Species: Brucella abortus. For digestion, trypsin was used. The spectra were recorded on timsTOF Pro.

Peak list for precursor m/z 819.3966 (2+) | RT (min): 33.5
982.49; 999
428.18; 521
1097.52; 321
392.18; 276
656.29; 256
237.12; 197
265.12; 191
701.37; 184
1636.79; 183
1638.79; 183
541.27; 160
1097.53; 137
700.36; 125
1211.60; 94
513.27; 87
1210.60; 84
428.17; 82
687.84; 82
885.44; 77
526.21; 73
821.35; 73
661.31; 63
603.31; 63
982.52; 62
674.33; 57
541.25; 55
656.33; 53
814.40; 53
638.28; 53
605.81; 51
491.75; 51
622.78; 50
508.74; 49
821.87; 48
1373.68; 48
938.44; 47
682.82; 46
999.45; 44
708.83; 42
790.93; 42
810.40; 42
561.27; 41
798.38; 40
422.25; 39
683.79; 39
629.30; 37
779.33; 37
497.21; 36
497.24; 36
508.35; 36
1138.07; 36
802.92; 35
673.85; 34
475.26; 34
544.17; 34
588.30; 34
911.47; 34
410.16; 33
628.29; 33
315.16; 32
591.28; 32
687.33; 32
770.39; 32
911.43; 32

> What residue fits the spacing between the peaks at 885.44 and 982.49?
The gap is 97.05, which matches proline (P), residue mass 97.05.

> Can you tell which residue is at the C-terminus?
Arginine (R).

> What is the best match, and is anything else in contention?
TYYIDPANPEEAVR (99%)

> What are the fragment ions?
a2+ 237.12, b2+ 265.12, internal YID 392.18, b3+ 428.18, y9++ 491.75, a4+ 513.27, b4+ 541.27, y5+ 603.31, y11++ 605.81, b5-H2O+ 638.28, b5+ 656.29, y12++ 687.33, y6+ 700.36, prec-H2O++ 810.40, y7+ 814.40, y8+ 885.44, b8+ 938.44, y9+ 982.49, y10+ 1097.52, y11+ 1210.60, y11+ iso1 1211.60, y12+ 1373.68

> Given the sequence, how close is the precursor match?
The calculated value is m/z 819.3939, and the resulting error is +3.3 ppm.

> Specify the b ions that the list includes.
b2, b3, b4, b5 and b8.

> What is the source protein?
Delta-aminolevulinic acid dehydratase (hemB, Q57DZ2), residues 240 to 253.